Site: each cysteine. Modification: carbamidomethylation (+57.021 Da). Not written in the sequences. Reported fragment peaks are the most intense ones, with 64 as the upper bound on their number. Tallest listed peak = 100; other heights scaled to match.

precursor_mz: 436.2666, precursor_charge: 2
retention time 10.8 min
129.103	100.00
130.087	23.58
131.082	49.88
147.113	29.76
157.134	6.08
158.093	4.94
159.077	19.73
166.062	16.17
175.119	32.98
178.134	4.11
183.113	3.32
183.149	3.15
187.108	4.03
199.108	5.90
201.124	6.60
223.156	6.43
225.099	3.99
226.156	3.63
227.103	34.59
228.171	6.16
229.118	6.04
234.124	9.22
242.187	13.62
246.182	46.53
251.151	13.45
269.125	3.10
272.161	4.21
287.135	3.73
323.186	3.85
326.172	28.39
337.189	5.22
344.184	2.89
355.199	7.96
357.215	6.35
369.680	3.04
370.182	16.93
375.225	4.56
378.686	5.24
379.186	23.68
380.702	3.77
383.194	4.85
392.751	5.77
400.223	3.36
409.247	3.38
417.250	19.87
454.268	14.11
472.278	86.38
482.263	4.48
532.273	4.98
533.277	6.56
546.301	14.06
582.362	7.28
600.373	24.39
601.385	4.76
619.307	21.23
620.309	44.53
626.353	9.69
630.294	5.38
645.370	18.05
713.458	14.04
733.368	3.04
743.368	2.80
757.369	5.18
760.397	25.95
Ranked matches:
#1 SALKPEVK (confidence 99%)
PTMs: none | Backbone bonds with an ion: 7 of 7 | Residues whose order the peaks leave open: none
Ion assignments:
129.103	100.00 y1-18
130.087	23.58 y1-17
131.082	49.88 a2
147.113	29.76 y1
157.134	6.08 ?
158.093	4.94 ?
159.077	19.73 b2
166.062	16.17 ?
175.119	32.98 ?
178.134	4.11 ?
183.113	3.32 ?
183.149	3.15 ?
187.108	4.03 ?
199.108	5.90 ?
201.124	6.60 ?
223.156	6.43 ?
225.099	3.99 ?
226.156	3.63 ?
227.103	34.59 ?
228.171	6.16 y2-18
229.118	6.04 ?
234.124	9.22 ?
242.187	13.62 ?
246.182	46.53 y2
251.151	13.45 ?
269.125	3.10 ?
272.161	4.21 b3
287.135	3.73 ?
323.186	3.85 ?
326.172	28.39 int PEV
337.189	5.22 int KPE-18
344.184	2.89 ?
355.199	7.96 int KPE
357.215	6.35 y3-18
369.680	3.04 ?
370.182	16.93 ?
375.225	4.56 y3
378.686	5.24 ?
379.186	23.68 ?
380.702	3.77 ?
383.194	4.85 ?
392.751	5.77 y7^2
400.223	3.36 ?
409.247	3.38 ?
417.250	19.87 ?
454.268	14.11 y4-18
472.278	86.38 y4
482.263	4.48 ?
532.273	4.98 ?
533.277	6.56 ?
546.301	14.06 ?
582.362	7.28 y5-18
600.373	24.39 y5
601.385	4.76 ?
619.307	21.23 ?
620.309	44.53 ?
626.353	9.69 b6
630.294	5.38 ?
645.370	18.05 ?
713.458	14.04 y6
733.368	3.04 ?
743.368	2.80 ?
757.369	5.18 ?
760.397	25.95 ?

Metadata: Derived from Moorella thermoacetica ATCC 39073. Sample details: strain: ATCC 39073. Digestion protease: trypsin. Which instrument and fragmentation? Orbitrap Fusion Lumos and HCD.